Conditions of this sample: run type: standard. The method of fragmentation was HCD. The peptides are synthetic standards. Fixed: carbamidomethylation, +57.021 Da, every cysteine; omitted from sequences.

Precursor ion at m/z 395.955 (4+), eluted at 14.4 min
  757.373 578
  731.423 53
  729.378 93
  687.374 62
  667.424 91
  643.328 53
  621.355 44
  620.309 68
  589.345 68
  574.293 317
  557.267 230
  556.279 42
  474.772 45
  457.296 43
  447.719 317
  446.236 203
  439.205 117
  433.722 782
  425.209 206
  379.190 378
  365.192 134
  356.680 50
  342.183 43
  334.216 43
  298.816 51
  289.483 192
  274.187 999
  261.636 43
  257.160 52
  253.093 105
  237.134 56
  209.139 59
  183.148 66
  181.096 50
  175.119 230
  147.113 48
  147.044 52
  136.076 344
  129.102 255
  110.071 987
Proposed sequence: HVRSYNHLQGDVR
Certainty: 99%
Lower-ranked matches: none
Modified residues: none
Matched intensity: 69%
Bond coverage: 8 of 12
Order not shown by the fragments: H1-V2, R3-Y5, G10-D11
Peak assignments: imm. H = 110.071; imm. Y = 136.076; y1 = 175.119; a2 = 209.139; b2 = 237.134; y2-17 = 257.160; y2 = 274.187; b7^3+ = 298.816; int(NHL) = 365.192; b6^2+ = 379.190; b7-17^2+ = 439.205; y4 = 446.236; b7^2+ = 447.719; y5-18 = 556.279; y5-17 = 557.267; y5 = 574.293; b5 = 643.328; y6 = 687.374; a6 = 729.378; b6 = 757.373